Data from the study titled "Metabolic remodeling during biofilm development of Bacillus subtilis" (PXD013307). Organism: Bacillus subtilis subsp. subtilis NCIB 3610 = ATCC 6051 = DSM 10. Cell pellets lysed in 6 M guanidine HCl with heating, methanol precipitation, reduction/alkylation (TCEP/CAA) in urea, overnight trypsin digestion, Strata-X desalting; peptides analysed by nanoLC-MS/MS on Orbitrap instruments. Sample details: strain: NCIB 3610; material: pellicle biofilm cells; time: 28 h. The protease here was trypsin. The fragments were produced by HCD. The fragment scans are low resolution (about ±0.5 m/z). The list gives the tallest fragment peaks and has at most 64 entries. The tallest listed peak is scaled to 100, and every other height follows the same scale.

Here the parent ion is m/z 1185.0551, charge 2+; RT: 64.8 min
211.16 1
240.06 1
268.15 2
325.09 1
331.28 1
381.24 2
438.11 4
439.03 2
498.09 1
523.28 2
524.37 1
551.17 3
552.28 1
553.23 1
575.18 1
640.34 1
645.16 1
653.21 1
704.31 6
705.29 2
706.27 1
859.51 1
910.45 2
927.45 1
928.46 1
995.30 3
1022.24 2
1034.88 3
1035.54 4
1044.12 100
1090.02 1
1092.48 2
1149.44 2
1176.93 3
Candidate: [Gln->pyro-Glu]-QGDPGITQFYLSMEDELMRR, probability 90%
Modified residues: cyclisation to pyroglutamate on the N-terminus | Precursor mass error: +5.4 ppm | Share of listed intensity explained: 17% | Protein: Protein translocase subunit SecA (secA, P28366) | Position in protein: 529-548 | Protein's organism: Bacillus subtilis
Peak annotations: 704.31 y5, 995.30 y16^2, 381.24 b4, 438.11 b5, 551.17 b6, 910.45 b9-17, 523.28 a6, 439.03 b5 isotope, 552.28 b6 isotope, 705.29 y5 isotope